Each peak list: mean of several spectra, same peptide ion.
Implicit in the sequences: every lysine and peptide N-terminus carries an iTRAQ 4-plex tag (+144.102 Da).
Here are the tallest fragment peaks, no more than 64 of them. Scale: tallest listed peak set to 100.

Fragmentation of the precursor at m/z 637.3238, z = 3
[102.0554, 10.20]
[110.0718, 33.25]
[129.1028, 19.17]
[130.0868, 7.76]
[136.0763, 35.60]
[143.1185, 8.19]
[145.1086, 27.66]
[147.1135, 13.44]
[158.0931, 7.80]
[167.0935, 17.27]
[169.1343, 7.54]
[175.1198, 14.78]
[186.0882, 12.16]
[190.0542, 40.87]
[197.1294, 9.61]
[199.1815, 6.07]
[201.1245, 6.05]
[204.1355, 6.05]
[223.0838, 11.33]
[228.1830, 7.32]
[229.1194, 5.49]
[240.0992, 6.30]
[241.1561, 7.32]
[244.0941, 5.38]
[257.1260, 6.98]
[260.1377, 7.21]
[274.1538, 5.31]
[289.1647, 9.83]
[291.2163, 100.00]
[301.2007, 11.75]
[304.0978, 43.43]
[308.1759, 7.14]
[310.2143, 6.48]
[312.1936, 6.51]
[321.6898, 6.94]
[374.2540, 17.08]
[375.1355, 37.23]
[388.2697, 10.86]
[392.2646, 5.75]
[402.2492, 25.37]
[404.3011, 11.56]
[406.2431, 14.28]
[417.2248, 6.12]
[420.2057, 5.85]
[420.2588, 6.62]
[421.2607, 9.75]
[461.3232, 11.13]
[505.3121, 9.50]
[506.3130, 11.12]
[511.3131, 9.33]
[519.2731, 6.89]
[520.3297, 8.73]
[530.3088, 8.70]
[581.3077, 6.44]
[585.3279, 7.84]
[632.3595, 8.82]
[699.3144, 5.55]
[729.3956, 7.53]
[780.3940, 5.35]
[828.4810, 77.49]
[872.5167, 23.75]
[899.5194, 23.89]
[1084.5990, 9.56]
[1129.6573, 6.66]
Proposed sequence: VM(+15.99)TDVSDVFNHVDK (90%)
Chemical formula: C77[13C]6H132N20[15N]2O27S | Calculated mass: 1908.9495 Da | Share of listed intensity explained: 21% | Order not fixed by the main ion series: V1-N10
Identified fragments: y1 = 291.2163, y2 = 406.2431, y3 = 505.3121, y4++ = 321.6898, b6-CH4SO = 729.3956, immonium H = 110.0718, cleaved tag = 145.1086

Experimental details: Species: Plasmodium falciparum. Fragmentation | HCD.